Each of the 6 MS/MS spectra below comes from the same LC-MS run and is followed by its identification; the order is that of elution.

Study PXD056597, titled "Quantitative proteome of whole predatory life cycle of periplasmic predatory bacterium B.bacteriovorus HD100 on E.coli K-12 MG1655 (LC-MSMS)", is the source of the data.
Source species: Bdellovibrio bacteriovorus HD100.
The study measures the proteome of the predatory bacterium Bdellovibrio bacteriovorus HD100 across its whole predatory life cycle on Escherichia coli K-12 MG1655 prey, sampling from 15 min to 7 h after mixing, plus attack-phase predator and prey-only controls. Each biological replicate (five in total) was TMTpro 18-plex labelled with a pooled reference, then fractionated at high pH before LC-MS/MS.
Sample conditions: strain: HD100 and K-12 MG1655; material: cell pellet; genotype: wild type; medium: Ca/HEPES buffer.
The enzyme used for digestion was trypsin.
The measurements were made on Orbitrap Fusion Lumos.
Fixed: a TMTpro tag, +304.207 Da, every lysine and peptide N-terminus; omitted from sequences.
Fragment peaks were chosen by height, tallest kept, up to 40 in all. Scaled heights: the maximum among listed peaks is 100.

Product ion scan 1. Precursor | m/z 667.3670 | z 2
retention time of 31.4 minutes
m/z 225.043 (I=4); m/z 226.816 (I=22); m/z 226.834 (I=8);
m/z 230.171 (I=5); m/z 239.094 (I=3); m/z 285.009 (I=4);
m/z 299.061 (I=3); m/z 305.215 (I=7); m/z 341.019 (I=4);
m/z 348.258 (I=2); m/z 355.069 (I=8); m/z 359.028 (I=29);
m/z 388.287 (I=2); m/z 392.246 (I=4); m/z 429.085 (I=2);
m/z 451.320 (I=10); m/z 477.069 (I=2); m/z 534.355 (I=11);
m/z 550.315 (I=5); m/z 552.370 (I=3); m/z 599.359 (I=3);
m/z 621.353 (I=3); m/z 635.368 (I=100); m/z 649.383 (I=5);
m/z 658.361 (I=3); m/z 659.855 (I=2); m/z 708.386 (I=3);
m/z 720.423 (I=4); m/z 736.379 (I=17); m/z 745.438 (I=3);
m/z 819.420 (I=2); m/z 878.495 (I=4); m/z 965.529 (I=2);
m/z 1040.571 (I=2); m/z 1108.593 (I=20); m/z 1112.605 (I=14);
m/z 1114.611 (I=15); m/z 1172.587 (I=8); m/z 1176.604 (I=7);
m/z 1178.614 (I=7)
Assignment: SSAADM(+15.99)K [90%]
Ions assigned:
y1 451.320
b1 392.246
b3 550.315
b4 621.353
b5 736.379
y2-CH4SO 534.355
y3-CH4SO 649.383
y4-CH4SO 720.423
y6-CH4SO 878.495
b6-CH4SO 819.420
a5 708.386
p-CH4SO 2+ 635.368
p-H2O 2+ 658.361
whole tag 305.215

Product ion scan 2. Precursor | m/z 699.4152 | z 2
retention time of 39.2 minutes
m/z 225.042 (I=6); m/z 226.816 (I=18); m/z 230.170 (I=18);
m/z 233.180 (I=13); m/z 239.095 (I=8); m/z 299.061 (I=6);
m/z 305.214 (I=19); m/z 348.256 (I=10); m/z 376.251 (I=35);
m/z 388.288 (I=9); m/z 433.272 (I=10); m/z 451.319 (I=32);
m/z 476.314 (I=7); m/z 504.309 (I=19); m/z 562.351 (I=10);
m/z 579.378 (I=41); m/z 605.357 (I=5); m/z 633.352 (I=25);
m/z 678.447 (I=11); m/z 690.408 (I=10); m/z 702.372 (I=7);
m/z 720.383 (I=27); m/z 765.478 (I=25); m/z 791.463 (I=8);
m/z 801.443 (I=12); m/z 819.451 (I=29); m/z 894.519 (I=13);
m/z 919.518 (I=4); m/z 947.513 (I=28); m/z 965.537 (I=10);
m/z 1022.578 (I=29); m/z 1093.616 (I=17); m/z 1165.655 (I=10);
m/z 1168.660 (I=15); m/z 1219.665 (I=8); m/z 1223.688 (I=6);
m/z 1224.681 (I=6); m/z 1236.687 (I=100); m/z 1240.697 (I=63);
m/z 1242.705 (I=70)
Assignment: AGAESVQK [99%]
Ions assigned:
y1 451.319
y2 579.378
y3 678.447
y4 765.478
y5 894.519
y7 1022.578
b1 376.251
b2 433.272
b3 504.309
b4 633.352
b5 720.383
b6 819.451
b7 947.513
y2-NH3 562.351
b5-H2O 702.372
b6-H2O 801.443
a1 348.256
a3 476.314
a4 605.357
a7 919.518
p-H2O 2+ 690.408
whole tag 305.214

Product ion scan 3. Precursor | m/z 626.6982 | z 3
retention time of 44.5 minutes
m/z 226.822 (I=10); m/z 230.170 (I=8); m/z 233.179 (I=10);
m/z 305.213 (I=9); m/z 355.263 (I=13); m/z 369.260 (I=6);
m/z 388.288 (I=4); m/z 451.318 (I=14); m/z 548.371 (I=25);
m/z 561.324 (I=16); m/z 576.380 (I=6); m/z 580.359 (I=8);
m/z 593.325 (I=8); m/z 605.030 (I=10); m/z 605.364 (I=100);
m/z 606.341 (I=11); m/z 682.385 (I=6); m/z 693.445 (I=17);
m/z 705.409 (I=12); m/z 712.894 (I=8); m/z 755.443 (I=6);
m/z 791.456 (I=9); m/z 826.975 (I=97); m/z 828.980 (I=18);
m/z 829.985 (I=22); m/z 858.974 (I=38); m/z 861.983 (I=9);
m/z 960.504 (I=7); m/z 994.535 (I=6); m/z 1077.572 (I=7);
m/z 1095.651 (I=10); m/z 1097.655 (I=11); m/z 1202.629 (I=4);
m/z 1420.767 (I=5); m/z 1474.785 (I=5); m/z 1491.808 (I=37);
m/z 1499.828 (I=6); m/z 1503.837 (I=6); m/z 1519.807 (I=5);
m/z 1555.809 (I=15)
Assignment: KM(+15.99)GEDLEK [90%]
Ions assigned:
y1 451.318
y2 580.359
y3 693.445
y6 994.535
b1 2+ 369.260
b5 2+ 593.325
y7-CH4SO 1077.572
p-CH4SO 3+ 605.364
whole tag 305.213

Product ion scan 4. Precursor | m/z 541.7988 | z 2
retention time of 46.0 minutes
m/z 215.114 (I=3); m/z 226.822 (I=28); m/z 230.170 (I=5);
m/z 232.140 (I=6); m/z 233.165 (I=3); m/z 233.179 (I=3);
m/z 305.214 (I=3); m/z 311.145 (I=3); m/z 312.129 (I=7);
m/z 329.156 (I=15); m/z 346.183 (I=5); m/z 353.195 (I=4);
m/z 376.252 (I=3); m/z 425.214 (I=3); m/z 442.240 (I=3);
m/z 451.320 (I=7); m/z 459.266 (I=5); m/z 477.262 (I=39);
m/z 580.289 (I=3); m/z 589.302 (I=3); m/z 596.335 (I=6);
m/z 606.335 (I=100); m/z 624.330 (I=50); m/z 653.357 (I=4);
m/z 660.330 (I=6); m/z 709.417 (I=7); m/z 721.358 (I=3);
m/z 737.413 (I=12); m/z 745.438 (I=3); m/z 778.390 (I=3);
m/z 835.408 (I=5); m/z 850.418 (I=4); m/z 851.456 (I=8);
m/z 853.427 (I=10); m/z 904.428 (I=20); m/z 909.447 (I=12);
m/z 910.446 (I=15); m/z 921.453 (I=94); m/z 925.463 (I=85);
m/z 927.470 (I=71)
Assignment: GDFINGR [99%]
Ions assigned:
y2 232.140
y3 346.183
y4 459.266
y5 606.335
y6 721.358
b2 477.262
b3 624.330
b4 737.413
b5 851.456
y2-NH3 215.114
y3-NH3 329.156
y4-NH3 442.240
y5-NH3 589.302
a3 596.335
a4 709.417
whole tag 305.214

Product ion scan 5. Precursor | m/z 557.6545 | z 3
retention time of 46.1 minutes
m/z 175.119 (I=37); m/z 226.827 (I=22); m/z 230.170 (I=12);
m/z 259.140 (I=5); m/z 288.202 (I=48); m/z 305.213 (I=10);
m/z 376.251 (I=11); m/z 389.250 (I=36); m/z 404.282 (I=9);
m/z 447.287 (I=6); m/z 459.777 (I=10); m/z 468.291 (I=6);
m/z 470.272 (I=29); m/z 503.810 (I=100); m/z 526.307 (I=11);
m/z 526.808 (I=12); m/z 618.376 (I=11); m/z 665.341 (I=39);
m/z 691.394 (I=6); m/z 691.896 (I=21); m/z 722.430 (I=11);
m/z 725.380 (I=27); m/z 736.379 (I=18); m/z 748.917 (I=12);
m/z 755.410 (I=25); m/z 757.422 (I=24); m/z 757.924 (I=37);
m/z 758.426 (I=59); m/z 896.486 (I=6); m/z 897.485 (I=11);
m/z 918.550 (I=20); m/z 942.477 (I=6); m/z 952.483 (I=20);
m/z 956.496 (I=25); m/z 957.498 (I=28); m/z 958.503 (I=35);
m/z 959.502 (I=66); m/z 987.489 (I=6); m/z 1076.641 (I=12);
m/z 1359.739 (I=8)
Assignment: ASSDAPVLRPPTR [90%]
Ions assigned:
y1 175.119
y4 470.272
y8 2+ 468.291
y9 2+ 503.810
b1 376.251
b4 665.341
b5 736.379
b12 2+ 748.917
y2-NH3 259.140
y6-NH3 722.430
y8-NH3 918.550
y8-NH3 2+ 459.777
whole tag 305.213

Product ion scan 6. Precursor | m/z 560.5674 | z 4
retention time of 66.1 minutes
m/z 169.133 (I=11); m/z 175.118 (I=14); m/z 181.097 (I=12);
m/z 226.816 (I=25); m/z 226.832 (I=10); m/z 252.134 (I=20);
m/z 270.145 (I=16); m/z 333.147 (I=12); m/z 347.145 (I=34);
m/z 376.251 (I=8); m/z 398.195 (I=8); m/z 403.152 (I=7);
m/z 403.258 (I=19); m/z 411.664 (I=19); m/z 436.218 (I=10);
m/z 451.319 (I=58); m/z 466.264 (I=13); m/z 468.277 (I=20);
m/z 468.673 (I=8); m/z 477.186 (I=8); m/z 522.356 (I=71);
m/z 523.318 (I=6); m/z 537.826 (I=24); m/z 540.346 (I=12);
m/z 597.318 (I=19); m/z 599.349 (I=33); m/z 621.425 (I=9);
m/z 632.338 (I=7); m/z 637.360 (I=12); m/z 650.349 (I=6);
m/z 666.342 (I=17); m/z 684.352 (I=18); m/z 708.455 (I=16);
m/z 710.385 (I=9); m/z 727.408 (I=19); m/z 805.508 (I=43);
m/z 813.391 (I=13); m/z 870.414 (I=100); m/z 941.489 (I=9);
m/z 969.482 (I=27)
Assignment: YESEGVPVPTAPSVAK [99%]
Ions assigned:
y1 451.319
y2 522.356
y3 621.425
y4 708.455
y5 805.508
y5 2+ 403.258
y8 2+ 537.826
b1 468.277
b2 597.318
b3 684.352
b4 813.391
b5 870.414
b6 969.482
b3-H2O 666.342
a6 941.489
int(PTA-H2O) 252.134
int(PTA) 270.145
int(PVPTA) 466.264